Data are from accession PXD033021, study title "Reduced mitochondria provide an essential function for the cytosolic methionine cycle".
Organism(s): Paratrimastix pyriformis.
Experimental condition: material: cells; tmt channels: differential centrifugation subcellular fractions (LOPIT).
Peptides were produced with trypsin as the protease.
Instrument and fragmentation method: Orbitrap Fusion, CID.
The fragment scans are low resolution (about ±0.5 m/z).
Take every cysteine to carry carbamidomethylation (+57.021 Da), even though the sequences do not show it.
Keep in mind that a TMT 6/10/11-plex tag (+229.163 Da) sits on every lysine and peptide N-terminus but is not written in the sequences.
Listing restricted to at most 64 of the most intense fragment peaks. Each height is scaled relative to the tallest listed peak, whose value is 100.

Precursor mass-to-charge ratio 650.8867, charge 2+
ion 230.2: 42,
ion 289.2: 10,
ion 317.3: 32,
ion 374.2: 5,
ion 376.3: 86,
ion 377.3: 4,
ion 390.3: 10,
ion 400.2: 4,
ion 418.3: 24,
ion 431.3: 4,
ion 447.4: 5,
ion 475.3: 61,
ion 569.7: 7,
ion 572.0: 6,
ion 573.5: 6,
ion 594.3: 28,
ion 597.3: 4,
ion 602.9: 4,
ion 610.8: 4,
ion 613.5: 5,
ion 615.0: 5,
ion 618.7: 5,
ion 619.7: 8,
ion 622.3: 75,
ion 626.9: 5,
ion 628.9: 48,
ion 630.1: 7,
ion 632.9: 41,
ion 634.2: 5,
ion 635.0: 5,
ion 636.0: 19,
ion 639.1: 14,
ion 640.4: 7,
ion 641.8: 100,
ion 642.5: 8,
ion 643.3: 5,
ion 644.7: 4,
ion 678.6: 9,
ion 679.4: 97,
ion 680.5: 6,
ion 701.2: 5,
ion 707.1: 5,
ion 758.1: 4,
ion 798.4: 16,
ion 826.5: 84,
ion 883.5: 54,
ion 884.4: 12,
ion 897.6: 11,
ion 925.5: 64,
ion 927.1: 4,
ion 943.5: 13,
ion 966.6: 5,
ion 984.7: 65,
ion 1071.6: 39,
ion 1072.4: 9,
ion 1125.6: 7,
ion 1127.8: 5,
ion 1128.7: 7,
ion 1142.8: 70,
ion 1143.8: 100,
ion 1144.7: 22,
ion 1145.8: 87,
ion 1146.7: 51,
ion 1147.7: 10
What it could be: {"STGFGFVK": "secure"}
PTMs: only the fixed ones | Calculated monoisotopic mass: 1299.7593 Da | Matched intensity: 54% | Cleavages seen: 4 of 7 | Protein match: RNA-binding motif protein (PAPYR_2334, A0ABQ8UWZ7) | Protein positions: 76-83 | Observed mass: 1299.759 Da
Fragment annotation: 641.8: prec-H2O++, 679.4: y4 or b5, 376.3: y1, 826.5: y5, 622.3: b4 or y3, 984.7: y7, 925.5: b7, 475.3: b3 or y2, 883.5: y6, 317.3: b1, 594.3: a4, 418.3: b2, 798.4: a6, 884.4: y6 isotope, 897.6: a7, 390.3: a2, 289.2: a1, 966.6: y7-H2O, 447.4: a3, 400.2: b2-H2O, 377.3: y1 isotope